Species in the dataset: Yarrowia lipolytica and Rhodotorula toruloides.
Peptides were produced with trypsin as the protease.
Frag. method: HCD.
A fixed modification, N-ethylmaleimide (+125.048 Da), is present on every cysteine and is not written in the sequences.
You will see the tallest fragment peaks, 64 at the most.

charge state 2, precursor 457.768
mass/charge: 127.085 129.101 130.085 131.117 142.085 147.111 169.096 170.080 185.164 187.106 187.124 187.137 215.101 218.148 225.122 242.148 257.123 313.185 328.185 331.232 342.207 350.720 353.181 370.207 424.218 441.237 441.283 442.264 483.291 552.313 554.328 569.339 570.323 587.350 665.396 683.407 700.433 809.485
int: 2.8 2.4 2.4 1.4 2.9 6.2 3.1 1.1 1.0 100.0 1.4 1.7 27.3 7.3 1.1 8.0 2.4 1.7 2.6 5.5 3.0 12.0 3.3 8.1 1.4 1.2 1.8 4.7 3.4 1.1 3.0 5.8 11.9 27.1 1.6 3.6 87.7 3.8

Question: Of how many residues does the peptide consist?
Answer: Peptide length = 8 residues.

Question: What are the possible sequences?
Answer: DVLQQLAK
Match confidence: 99%
Alternatives: none

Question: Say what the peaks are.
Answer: 147.111 (y(1)), 218.148 (y(2)), 331.232 (y(3)), 587.350 (y(5)), 700.433 (y(6)), 350.720 (y(6)²⁺), 215.101 (b(2)), 328.185 (b(3)), 129.101 (y(1)-H2O), 130.085 (y(1)-NH3), 441.283 (y(4)-H2O), 442.264 (y(4)-NH3), 570.323 (y(5)-NH3), 683.407 (y(6)-NH3), 342.207 (y(6)-NH3²⁺), 187.106 (a(2)), 242.148 (int(LQ)), 257.123 (int(QQ)), 313.185 (int(QLA)), 370.207 (int(LQQ)), 483.291 (int(LQQL))

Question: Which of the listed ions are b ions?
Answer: b2 and b3.

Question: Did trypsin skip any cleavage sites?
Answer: Zero missed sites.